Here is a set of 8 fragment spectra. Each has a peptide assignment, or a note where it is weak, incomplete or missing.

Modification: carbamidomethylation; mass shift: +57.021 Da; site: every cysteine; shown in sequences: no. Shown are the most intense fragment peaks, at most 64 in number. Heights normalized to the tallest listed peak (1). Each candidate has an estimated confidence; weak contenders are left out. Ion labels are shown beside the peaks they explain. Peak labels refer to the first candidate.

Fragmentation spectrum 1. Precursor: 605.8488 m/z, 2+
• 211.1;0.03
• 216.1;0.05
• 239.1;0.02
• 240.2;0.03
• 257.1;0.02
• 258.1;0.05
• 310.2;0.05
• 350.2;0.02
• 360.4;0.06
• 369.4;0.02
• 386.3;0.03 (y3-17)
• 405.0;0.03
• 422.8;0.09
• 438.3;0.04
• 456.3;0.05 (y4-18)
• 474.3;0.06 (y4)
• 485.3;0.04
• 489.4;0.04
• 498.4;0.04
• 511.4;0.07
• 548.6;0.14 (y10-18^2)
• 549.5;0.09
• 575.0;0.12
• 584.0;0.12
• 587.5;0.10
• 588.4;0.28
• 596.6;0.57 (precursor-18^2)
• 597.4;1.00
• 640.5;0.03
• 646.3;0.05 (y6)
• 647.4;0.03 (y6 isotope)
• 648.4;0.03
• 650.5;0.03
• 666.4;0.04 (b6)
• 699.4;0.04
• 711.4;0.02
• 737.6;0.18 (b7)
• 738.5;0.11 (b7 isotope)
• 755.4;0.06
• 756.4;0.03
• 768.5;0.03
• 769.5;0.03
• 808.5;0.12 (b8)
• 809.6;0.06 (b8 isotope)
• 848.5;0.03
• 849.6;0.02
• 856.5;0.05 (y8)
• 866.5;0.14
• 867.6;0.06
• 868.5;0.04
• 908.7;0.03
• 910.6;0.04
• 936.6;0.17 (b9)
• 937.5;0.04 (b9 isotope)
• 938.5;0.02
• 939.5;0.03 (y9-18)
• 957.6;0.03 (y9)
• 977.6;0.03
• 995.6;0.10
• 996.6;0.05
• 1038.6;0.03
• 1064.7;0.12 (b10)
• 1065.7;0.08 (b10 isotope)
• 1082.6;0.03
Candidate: (+26)-ARTPLTAAQQK, probability 75%

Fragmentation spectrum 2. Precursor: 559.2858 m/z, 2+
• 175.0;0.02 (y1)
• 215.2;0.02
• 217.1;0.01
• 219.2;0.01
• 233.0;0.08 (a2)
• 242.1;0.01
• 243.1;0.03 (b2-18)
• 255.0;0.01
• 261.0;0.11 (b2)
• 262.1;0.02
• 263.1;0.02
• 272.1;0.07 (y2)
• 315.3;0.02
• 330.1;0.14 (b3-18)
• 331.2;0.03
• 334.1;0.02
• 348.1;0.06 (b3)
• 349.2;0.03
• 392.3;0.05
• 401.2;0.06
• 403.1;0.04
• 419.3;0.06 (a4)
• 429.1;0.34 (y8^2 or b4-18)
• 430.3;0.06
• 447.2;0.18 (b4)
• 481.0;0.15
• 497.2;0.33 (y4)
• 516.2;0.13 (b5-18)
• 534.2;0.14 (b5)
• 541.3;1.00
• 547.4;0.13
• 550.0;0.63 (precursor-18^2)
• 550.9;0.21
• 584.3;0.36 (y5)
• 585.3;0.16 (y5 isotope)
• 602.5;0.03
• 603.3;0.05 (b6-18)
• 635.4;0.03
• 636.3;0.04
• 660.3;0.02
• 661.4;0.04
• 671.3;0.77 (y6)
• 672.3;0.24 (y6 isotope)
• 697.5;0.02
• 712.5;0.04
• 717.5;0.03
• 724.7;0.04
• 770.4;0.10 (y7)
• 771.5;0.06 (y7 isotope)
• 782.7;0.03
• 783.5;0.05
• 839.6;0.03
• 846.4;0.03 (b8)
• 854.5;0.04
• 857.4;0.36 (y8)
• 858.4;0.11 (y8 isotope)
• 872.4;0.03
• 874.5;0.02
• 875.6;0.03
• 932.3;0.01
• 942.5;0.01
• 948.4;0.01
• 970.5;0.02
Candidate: (+26)-FSSVSSPQPR, probability 80%

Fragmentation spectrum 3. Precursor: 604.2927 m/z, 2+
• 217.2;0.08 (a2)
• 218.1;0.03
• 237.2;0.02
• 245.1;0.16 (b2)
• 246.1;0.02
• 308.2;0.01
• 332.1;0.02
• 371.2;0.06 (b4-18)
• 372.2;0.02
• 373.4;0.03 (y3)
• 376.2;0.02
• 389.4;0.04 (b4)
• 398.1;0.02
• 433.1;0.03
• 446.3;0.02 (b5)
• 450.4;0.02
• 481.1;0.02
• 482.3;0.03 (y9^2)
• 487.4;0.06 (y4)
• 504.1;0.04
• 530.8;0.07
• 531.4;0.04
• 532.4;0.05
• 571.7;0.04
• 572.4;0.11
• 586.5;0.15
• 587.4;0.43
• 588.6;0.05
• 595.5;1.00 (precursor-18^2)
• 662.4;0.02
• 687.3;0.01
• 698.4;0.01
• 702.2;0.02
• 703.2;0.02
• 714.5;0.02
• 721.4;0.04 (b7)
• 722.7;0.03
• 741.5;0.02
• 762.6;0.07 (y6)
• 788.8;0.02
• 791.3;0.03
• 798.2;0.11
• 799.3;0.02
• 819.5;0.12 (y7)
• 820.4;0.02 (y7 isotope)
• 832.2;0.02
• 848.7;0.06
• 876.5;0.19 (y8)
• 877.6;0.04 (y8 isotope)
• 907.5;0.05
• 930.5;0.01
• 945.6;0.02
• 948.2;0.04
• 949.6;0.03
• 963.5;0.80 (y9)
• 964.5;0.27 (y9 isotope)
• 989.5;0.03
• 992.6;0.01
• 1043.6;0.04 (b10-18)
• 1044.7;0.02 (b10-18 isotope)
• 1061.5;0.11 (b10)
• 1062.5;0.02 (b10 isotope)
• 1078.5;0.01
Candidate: (+26)-FASGGCDNLIK, probability 50%

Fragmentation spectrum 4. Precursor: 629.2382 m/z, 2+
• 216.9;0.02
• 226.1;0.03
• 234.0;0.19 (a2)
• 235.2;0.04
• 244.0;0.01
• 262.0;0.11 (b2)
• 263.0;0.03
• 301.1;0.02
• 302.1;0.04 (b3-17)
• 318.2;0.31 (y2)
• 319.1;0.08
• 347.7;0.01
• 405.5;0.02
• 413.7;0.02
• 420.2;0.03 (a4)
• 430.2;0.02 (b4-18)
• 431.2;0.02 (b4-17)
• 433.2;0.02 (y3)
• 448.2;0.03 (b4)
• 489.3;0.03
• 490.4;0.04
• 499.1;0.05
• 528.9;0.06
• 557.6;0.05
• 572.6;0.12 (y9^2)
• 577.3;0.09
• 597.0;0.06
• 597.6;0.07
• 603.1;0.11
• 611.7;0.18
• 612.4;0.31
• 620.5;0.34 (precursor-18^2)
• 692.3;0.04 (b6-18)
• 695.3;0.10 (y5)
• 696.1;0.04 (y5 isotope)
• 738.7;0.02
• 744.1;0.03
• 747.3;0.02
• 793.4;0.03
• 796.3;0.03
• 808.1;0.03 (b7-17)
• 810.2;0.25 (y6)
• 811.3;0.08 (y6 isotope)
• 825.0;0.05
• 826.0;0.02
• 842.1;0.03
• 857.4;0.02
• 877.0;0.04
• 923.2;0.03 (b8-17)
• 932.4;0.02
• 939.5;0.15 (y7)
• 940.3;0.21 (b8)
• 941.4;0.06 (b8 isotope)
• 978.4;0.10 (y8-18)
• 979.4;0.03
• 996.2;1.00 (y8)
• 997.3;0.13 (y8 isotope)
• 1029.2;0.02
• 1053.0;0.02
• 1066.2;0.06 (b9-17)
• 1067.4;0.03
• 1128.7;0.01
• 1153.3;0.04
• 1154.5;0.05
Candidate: NFGEDM(ox)DDE(me)R, probability 90%
Calculated mass: 1256.4615 Da

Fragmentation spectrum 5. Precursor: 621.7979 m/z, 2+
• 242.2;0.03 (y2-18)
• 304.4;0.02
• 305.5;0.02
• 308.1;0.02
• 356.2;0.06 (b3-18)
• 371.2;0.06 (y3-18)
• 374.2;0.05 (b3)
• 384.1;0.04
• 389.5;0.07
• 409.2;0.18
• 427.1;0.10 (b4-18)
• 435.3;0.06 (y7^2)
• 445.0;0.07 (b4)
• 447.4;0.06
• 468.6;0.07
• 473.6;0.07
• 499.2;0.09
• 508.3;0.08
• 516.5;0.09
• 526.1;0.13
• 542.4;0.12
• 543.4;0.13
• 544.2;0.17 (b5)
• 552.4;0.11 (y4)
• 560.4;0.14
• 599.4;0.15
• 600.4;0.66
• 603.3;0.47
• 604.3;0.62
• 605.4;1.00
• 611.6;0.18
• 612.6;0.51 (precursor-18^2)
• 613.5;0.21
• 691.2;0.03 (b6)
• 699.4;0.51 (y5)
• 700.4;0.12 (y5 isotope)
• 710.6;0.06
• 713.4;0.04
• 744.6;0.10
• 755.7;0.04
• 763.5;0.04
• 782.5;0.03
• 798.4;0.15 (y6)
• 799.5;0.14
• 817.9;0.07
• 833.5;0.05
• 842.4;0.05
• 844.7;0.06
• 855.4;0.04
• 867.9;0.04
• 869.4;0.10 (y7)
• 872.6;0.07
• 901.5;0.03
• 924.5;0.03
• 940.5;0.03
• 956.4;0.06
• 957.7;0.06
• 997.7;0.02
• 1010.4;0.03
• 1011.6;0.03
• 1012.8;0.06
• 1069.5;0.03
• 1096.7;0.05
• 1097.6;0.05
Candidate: (ac)-EDSAVFYELK, probability 65%

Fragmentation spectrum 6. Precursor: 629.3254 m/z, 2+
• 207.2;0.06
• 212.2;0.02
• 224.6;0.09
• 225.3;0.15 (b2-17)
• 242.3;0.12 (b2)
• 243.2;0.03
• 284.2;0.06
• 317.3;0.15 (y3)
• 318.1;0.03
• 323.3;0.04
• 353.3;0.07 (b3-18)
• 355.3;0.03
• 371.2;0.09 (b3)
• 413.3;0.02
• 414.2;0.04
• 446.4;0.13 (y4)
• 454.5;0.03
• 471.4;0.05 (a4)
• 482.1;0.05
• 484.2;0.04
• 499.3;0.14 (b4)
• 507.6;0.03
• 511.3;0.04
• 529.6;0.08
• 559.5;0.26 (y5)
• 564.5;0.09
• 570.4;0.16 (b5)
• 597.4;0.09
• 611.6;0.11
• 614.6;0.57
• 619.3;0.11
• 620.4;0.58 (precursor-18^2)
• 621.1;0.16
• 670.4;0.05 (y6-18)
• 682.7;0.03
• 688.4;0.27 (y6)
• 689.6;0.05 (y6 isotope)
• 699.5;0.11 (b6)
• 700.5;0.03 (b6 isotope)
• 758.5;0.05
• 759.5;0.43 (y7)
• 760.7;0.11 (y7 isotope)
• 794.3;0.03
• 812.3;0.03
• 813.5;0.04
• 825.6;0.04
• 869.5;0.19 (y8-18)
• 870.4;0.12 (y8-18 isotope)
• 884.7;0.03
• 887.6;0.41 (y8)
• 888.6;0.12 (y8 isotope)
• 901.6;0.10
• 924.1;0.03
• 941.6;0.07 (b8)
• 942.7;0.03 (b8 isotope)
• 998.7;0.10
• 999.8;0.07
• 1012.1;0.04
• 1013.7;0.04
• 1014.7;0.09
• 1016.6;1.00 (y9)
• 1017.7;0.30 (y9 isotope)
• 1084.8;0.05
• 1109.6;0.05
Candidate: (+26)-SKEQAELEAAR, probability 70%

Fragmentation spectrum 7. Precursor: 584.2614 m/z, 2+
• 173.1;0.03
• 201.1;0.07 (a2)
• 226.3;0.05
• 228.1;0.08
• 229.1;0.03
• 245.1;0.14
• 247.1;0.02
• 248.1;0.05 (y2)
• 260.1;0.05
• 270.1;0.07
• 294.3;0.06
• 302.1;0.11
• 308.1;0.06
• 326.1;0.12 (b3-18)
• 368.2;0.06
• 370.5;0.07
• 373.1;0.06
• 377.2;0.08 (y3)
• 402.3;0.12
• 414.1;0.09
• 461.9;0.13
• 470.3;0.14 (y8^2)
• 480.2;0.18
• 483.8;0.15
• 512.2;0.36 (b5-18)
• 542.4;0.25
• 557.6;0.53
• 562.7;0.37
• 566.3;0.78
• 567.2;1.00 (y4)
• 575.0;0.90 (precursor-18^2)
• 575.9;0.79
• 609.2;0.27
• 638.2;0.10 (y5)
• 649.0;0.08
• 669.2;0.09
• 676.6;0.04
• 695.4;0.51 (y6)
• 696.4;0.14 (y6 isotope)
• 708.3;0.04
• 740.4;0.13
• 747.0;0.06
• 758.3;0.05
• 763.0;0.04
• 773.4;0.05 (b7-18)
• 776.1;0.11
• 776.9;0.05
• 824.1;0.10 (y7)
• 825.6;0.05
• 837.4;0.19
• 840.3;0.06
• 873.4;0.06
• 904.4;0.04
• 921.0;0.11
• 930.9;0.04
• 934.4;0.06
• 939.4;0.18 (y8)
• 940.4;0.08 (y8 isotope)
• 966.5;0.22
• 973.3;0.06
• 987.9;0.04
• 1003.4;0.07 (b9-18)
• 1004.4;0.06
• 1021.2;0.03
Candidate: EVDEGAW(kyn)ETK, probability 90%
Calculated mass: 1166.5091 Da

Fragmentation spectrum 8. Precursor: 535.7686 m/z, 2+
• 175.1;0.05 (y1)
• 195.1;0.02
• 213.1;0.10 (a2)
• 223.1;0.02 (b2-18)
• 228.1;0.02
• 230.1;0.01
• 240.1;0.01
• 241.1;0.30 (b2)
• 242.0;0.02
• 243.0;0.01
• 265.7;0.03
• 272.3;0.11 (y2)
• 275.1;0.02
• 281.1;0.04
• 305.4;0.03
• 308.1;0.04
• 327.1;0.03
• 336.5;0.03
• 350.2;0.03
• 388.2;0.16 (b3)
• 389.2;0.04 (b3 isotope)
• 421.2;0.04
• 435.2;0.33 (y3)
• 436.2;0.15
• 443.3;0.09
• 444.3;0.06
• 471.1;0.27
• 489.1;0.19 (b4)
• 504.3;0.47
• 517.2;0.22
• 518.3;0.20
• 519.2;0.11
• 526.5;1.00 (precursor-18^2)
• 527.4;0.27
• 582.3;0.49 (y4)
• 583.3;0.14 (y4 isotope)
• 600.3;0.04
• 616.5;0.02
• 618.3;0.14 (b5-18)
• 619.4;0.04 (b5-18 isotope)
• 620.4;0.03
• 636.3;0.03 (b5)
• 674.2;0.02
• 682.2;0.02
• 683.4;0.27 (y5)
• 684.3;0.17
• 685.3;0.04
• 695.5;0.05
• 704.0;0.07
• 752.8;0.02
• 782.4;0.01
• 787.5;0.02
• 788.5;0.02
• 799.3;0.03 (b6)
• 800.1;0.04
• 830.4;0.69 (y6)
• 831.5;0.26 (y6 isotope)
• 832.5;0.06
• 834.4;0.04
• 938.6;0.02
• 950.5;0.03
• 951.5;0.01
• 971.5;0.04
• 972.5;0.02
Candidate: (+26)-VDFTFYPR, probability 75%

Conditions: The sample comes from Homo sapiens. The digesting enzyme was trypsin. Low-resolution MS/MS; allow 0.5 m/z on fragment masses.